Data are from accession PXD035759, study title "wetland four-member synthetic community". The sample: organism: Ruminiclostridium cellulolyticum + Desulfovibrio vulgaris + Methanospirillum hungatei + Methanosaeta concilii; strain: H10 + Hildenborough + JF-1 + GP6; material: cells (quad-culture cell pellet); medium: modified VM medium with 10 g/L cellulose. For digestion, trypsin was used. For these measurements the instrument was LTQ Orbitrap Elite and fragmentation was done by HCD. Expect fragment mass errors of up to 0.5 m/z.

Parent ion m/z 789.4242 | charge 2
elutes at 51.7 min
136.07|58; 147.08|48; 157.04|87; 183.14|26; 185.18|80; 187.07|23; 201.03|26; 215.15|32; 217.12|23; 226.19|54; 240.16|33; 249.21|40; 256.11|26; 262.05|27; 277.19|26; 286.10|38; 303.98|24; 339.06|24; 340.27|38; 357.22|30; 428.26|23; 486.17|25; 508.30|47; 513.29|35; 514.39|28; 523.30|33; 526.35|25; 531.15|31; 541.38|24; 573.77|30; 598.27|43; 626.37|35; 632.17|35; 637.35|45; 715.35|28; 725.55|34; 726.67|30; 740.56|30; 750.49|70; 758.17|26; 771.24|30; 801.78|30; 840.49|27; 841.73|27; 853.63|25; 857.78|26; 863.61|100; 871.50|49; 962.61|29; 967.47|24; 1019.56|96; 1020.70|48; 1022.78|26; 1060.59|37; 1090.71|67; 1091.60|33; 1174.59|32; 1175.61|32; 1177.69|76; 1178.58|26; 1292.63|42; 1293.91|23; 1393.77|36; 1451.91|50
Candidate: ALTDSAGVLLEFVDK
Estimated probability: 0.99
Modifications: none
Mass error: -0.6 ppm
Intensity explained: 43%
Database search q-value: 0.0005
Neutral mass: 1576.834 Da
Peptide ends: one end was not made by the enzyme
Identified fragments:
y1 147.08
y2 262.05
y4 508.30
y5 637.35
y6 750.49
y7 863.61
y8 962.61
y9 1019.56
y10 1090.71
y11 1177.69
y12 1292.63
y13 1393.77
b2 185.18
b3 286.10
b8 715.35
b6-H2O 541.38
a2 157.04
y9 M+1 1020.70
y10 M+1 1091.60
y11 M+1 1178.58